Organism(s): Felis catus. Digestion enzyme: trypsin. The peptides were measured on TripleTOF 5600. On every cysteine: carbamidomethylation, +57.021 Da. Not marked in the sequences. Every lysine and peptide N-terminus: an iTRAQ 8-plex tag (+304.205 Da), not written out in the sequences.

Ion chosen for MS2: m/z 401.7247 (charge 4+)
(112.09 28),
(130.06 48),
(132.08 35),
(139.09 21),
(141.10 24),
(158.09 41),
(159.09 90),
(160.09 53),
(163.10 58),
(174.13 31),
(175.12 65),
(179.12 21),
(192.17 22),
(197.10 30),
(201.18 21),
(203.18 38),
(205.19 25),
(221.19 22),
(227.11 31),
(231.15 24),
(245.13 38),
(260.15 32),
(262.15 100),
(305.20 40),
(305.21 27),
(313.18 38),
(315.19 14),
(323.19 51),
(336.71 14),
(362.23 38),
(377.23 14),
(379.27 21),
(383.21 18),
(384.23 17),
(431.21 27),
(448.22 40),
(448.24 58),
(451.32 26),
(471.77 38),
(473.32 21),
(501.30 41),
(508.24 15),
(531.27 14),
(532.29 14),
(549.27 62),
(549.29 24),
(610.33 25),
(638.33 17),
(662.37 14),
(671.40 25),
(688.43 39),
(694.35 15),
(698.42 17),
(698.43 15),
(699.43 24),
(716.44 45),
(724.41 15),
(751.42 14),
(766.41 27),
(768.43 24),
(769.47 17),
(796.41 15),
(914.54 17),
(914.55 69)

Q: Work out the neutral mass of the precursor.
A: First m/z − 1.00728, then × 4: 1602.870 Da.

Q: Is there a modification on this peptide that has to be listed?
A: No, none to report.

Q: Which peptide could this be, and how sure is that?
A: GRPTPEITWSR - almost certain, 99%

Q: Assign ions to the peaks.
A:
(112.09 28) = imm. R-NH3,
(130.06 48) = ?,
(132.08 35) = ?,
(139.09 21) = ?,
(141.10 24) = ?,
(158.09 41) = y1-NH3,
(159.09 90) = imm. W,
(160.09 53) = ?,
(163.10 58) = ?,
(174.13 31) = ?,
(175.12 65) = y1,
(179.12 21) = ?,
(192.17 22) = ?,
(197.10 30) = ?,
(201.18 21) = ?,
(203.18 38) = ?,
(205.19 25) = ?,
(221.19 22) = ?,
(227.11 31) = ?,
(231.15 24) = ?,
(245.13 38) = y2-NH3,
(260.15 32) = ?,
(262.15 100) = y2,
(305.20 40) = ?,
(305.21 27) = intact tag,
(313.18 38) = ?,
(315.19 14) = ?,
(323.19 51) = ?,
(336.71 14) = ?,
(362.23 38) = b1,
(377.23 14) = ?,
(379.27 21) = ?,
(383.21 18) = ?,
(384.23 17) = ?,
(431.21 27) = y3-NH3,
(448.22 40) = ?,
(448.24 58) = y3,
(451.32 26) = ?,
(471.77 38) = b6²⁺,
(473.32 21) = ?,
(501.30 41) = b2-NH3,
(508.24 15) = ?,
(531.27 14) = y4-H2O,
(532.29 14) = ?,
(549.27 62) = y4,
(549.29 24) = ?,
(610.33 25) = ?,
(638.33 17) = ?,
(662.37 14) = y5,
(671.40 25) = ?,
(688.43 39) = ?,
(694.35 15) = ?,
(698.42 17) = b4-H2O,
(698.43 15) = ?,
(699.43 24) = ?,
(716.44 45) = b4,
(724.41 15) = ?,
(751.42 14) = ?,
(766.41 27) = ?,
(768.43 24) = ?,
(769.47 17) = ?,
(796.41 15) = ?,
(914.54 17) = ?,
(914.55 69) = ?